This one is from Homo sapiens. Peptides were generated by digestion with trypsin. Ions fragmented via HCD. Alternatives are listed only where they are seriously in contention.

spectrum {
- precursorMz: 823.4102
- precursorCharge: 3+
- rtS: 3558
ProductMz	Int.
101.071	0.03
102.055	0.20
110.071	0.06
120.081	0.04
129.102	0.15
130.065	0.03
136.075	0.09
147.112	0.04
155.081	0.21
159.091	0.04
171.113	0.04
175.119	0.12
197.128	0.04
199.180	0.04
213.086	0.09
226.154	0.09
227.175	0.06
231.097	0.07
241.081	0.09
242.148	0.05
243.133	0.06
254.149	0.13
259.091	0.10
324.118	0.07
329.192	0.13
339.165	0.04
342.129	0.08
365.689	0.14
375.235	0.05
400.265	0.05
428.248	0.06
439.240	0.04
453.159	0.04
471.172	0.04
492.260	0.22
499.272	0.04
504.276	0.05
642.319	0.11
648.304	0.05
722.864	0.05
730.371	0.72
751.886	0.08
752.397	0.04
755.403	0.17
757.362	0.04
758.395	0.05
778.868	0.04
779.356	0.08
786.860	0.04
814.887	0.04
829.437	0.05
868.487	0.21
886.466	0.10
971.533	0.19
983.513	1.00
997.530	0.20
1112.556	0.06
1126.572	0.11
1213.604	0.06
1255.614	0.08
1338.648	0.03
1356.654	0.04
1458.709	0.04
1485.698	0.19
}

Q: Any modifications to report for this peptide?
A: No, none to report.

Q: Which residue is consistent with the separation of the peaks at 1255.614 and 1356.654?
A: Difference 101.040, in line with threonine (T) (residue mass 101.048).

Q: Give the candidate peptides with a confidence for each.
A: ERNLELLEEETEPGVPEESLR
Confidence: 0.99
Not ruled out: none close

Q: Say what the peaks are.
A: 102.055 a1, 155.081 internal-PG, 175.119 y1, 197.128 internal-VP, 199.180 internal-LL-CO, 213.086 internal-ET-H2O, 227.175 internal-LL, 231.097 internal-ET, 241.081 internal-EE-H2O, 243.133 internal-LE, 254.149 internal-PGV, 259.091 internal-EE, 365.689 y6(2+), 375.235 y3, 492.260 y9(2+), 499.272 b8(2+), 504.276 y4, 642.319 b5, 730.371 y6, 755.403 b6, 829.437 y7, 868.487 b7, 886.466 y8, 983.513 y9, 997.530 b8, 1112.556 y10, 1126.572 b9, 1213.604 y11, 1255.614 b10, 1338.648 b11-H2O, 1356.654 b11, 1485.698 b12

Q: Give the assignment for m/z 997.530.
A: Assignment for m/z 997.530: b8, i.e. the first 8 residues (ERNLELLE), charge 1+.

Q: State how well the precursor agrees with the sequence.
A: The theoretical value, m/z 823.4099, yields a relative error of +0.4 ppm.